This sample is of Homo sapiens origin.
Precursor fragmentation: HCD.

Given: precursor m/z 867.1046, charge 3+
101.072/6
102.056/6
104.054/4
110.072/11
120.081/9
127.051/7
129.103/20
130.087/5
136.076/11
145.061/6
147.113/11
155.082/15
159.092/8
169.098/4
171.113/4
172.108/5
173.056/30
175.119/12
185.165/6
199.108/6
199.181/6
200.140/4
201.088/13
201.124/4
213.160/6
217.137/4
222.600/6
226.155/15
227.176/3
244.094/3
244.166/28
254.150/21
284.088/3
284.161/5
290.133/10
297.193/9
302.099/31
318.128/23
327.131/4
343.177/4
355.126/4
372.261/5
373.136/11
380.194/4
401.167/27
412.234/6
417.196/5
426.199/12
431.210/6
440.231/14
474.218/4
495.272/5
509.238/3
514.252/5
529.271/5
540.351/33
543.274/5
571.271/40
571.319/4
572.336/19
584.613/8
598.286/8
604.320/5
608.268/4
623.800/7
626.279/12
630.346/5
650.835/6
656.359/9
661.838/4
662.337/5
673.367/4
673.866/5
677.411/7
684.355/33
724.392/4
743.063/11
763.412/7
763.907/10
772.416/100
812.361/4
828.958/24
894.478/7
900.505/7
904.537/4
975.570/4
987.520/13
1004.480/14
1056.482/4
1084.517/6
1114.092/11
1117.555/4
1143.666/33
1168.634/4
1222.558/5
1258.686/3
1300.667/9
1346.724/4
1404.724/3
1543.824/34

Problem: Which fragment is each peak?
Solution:
imm. E: 102.056
imm. M: 104.054
imm. H: 110.072
y1-H2O: 129.103
y1-NH3: 130.087
a2: 145.061
y1: 147.113
int. PG: 155.082
imm. W: 159.092
int. AP: 169.098
int. PT-CO: 171.113
b2: 173.056
int. PT: 199.108
int. AK: 200.140
int. EA: 201.088
y2-H2O: 226.155
y2: 244.166
int. PGV: 254.150
b3-H2O: 284.088
int. WM-CO: 290.133
int. PAK: 297.193
b3: 302.099
int. WM: 318.128
int. GVW: 343.177
b4-H2O: 355.126
y3: 372.261
b4: 373.136
int. PTSD: 401.167
int. VWM: 417.196
int. WMI: 431.210
int. PGVW: 440.231
int. GVWM: 474.218
y5: 540.351
int. PGVWM: 571.271
y11²⁺: 572.336
a7: 598.286
int. PAANLH: 604.320
b7-H2O: 608.268
b7: 626.279
y13²⁺: 673.367
y13²⁺ 13C: 673.866
y6: 677.411
int. PGVWMI: 684.355
y15-H2O²⁺: 763.412
y15-NH3²⁺: 763.907
y15²⁺: 772.416
b8: 812.361
y16²⁺: 828.958
y17²⁺: 894.478
y8: 904.537
y9: 975.570
y18²⁺: 987.520
b10: 1056.482
y21²⁺: 1114.092
y11: 1143.666
y12: 1258.686
y15: 1543.824

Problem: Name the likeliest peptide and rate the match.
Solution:
- GDEAPGVWMIPTSDPAANLHPAKPK | near certain

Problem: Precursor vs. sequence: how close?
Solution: Against the calculated m/z of 867.1040, the error is +0.7 ppm.

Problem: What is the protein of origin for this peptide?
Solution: DNA-dependent protein kinase catalytic subunit (PRKDC, P78527), residues 594 to 618.